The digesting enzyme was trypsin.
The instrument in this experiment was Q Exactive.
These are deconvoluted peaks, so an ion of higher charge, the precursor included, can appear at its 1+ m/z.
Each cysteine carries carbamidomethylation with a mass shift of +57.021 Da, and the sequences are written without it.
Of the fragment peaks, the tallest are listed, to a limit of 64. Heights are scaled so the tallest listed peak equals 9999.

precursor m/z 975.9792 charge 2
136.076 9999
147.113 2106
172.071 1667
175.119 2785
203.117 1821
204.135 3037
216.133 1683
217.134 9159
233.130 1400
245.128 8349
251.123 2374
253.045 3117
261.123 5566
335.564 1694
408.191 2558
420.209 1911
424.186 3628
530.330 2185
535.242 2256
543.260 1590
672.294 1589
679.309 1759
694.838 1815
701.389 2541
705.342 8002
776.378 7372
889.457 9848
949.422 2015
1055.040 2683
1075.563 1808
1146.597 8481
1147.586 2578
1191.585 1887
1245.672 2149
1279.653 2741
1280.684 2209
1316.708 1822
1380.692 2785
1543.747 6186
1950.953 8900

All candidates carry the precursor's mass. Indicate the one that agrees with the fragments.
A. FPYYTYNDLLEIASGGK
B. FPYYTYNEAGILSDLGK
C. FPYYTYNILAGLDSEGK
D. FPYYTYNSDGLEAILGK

Choose C, FPYYTYNILAGLDSEGK.

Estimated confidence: 99%
Peak annotations: 147.113 -> y1, 204.135 -> y2, 420.209 -> y4, 535.242 -> y5, 705.342 -> y7, 776.378 -> y8, 889.457 -> y9, 1279.653 -> y12, 1380.692 -> y13, 1543.747 -> y14, 245.128 -> b2, 408.191 -> b3, 672.294 -> b5, 949.422 -> b7, 217.134 -> a2, 1950.953 -> precursor, 233.130 -> int. PY-CO, 261.123 -> int. PY, 424.186 -> int. PYY, 136.076 -> immonium Y